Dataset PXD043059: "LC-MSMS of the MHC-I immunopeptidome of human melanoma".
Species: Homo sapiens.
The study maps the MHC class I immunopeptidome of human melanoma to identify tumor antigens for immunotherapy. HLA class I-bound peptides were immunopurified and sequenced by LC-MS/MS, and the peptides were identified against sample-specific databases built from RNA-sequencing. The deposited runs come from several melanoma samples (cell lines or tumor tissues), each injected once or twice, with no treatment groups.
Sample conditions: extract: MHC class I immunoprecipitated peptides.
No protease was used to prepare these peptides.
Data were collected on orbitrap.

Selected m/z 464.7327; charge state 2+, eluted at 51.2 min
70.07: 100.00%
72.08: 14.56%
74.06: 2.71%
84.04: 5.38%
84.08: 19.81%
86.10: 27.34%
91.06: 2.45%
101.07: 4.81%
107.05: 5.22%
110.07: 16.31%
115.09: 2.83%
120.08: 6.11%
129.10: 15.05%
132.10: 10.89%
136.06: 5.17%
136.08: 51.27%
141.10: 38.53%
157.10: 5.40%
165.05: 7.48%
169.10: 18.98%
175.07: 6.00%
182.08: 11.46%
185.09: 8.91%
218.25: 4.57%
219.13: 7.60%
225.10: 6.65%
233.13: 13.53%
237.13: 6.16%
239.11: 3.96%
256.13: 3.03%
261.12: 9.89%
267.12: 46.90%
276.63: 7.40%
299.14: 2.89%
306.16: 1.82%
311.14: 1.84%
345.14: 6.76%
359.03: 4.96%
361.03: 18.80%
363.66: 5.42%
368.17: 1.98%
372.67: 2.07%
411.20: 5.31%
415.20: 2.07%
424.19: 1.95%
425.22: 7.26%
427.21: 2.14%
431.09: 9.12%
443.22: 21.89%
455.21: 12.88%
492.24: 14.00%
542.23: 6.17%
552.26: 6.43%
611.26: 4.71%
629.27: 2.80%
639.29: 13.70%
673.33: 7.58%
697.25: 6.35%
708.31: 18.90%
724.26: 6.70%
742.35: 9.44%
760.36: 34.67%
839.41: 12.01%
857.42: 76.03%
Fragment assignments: imm(P) 70.07 | imm(V) 72.08 | imm(L/I) 86.10 | imm(H) 110.07 | y1 132.10 | a2 141.10 | internal-PS-CO 157.10 | b2 169.10 | internal-SS 175.07 | internal-PS 185.09 | y2 219.13 | internal-HS 225.10 | internal-VH 237.13 | b3 256.13 | internal-MVH 368.17 | internal-VHSS 411.20 | internal-PSMV 415.20 | y4-H2O 425.22 | y4 443.22 | internal-SMVH 455.21 | internal-PSMVH 552.26 | internal-PSMVHS 639.29 | y6 673.33 | y7-H2O 742.35 | y7 760.36 | y8-H2O 839.41 | y8 857.42
Shortlist:
  APSMVHSSL - very high
Monoisotopic mass: 927.4484 Da
Share of listed intensity explained: 58%
Backbone bonds with an ion: 6 of 8
Protein's organism: Homo sapiens
Neutral mass: 927.451 Da
Order taken from the database: M4-V5, H6-S7